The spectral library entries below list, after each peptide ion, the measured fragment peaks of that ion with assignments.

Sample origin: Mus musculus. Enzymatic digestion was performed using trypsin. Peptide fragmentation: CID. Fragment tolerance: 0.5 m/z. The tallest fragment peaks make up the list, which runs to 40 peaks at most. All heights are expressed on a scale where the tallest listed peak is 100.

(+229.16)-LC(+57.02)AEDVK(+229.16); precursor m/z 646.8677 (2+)
moz: 230.2 rel: 3,
moz: 343.2 rel: 3 ann: b1,
moz: 376.3 rel: 3 ann: y1,
moz: 475.2 rel: 20 ann: y2 or a2,
moz: 476.0 rel: 1,
moz: 503.2 rel: 2 ann: b2,
moz: 590.2 rel: 3 ann: y3,
moz: 593.8 rel: 4,
moz: 601.3 rel: 4,
moz: 610.7 rel: 5,
moz: 611.6 rel: 100,
moz: 612.5 rel: 2,
moz: 618.2 rel: 1,
moz: 620.3 rel: 1,
moz: 625.6 rel: 6,
moz: 637.6 rel: 2,
moz: 638.5 rel: 4,
moz: 640.7 rel: 4,
moz: 659.8 rel: 1,
moz: 660.7 rel: 5,
moz: 703.1 rel: 3 ann: b4,
moz: 719.2 rel: 1,
moz: 790.3 rel: 2,
moz: 818.2 rel: 21 ann: b5,
moz: 917.3 rel: 2 ann: b6,
moz: 950.3 rel: 4 ann: y6,
moz: 1063.2 rel: 2,
moz: 1134.3 rel: 2,
moz: 1135.4 rel: 4,
moz: 1136.4 rel: 2,
moz: 1137.2 rel: 2,
moz: 1138.2 rel: 3
Posterior probability: 99%

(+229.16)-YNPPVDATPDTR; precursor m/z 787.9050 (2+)
moz: 276.2 rel: 43 ann: y2,
moz: 365.3 rel: 3 ann: a1,
moz: 393.3 rel: 12 ann: b1,
moz: 471.2 rel: 3 ann: y4-17,
moz: 479.3 rel: 6 ann: a2,
moz: 488.3 rel: 4 ann: y4,
moz: 507.3 rel: 37 ann: b2,
moz: 508.3 rel: 3 ann: b2 13C,
moz: 573.0 rel: 3,
moz: 574.0 rel: 4,
moz: 604.4 rel: 3 ann: b3,
moz: 642.4 rel: 3 ann: y6-18,
moz: 660.4 rel: 68 ann: y6,
moz: 735.4 rel: 8,
moz: 747.2 rel: 9,
moz: 752.2 rel: 3,
moz: 752.9 rel: 43,
moz: 755.7 rel: 3,
moz: 757.1 rel: 5,
moz: 761.6 rel: 5,
moz: 765.8 rel: 14,
moz: 766.7 rel: 4,
moz: 767.4 rel: 3,
moz: 772.3 rel: 2,
moz: 775.3 rel: 4 ann: y7,
moz: 779.1 rel: 24 ann: p-18^2,
moz: 793.3 rel: 4,
moz: 800.5 rel: 4 ann: b5,
moz: 848.6 rel: 4,
moz: 915.5 rel: 76 ann: b6,
moz: 971.4 rel: 6 ann: y9,
moz: 986.4 rel: 5 ann: b7,
moz: 1068.6 rel: 43 ann: y10,
moz: 1087.6 rel: 15 ann: b8,
moz: 1182.6 rel: 18 ann: y11,
moz: 1299.8 rel: 100 ann: b10,
moz: 1345.5 rel: 3,
moz: 1417.6 rel: 3,
moz: 1418.6 rel: 3,
moz: 1420.6 rel: 3
Posterior probability: 99%

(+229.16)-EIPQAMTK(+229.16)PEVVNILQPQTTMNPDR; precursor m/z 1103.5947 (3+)
moz: 359.1 rel: 14 ann: b1,
moz: 472.2 rel: 28 ann: b2,
moz: 679.4 rel: 38 ann: b8^2,
moz: 792.5 rel: 26 ann: b10^2,
moz: 842.1 rel: 34 ann: b11^2,
moz: 891.1 rel: 11,
moz: 892.0 rel: 31 ann: b12^2,
moz: 948.4 rel: 25 ann: b13^2,
moz: 949.1 rel: 27,
moz: 1004.7 rel: 26 ann: b14^2,
moz: 1005.6 rel: 36,
moz: 1059.2 rel: 92 ann: y9,
moz: 1060.3 rel: 55 ann: y9 13C,
moz: 1061.8 rel: 75 ann: b15^2,
moz: 1077.7 rel: 14,
moz: 1089.2 rel: 15,
moz: 1125.2 rel: 30,
moz: 1125.8 rel: 60 ann: b16^2,
moz: 1126.5 rel: 35,
moz: 1155.2 rel: 13 ann: y18^2,
moz: 1187.3 rel: 13 ann: y10,
moz: 1188.3 rel: 9 ann: y10 13C,
moz: 1300.4 rel: 23 ann: y11,
moz: 1301.3 rel: 15 ann: y11 13C,
moz: 1306.9 rel: 11 ann: y21^2,
moz: 1390.7 rel: 9,
moz: 1419.4 rel: 100 ann: y23^2,
moz: 1420.3 rel: 49,
moz: 1462.3 rel: 15,
moz: 1476.2 rel: 17 ann: y24^2,
moz: 1527.6 rel: 14 ann: y13,
moz: 1528.5 rel: 15 ann: y13 13C,
moz: 1540.7 rel: 12,
moz: 1567.5 rel: 12,
moz: 1568.2 rel: 25 ann: b24^2,
moz: 1569.0 rel: 16,
moz: 1576.5 rel: 30,
moz: 1577.5 rel: 29,
moz: 1951.6 rel: 15 ann: y17,
moz: 1952.6 rel: 20 ann: y17 13C
Posterior probability: 99%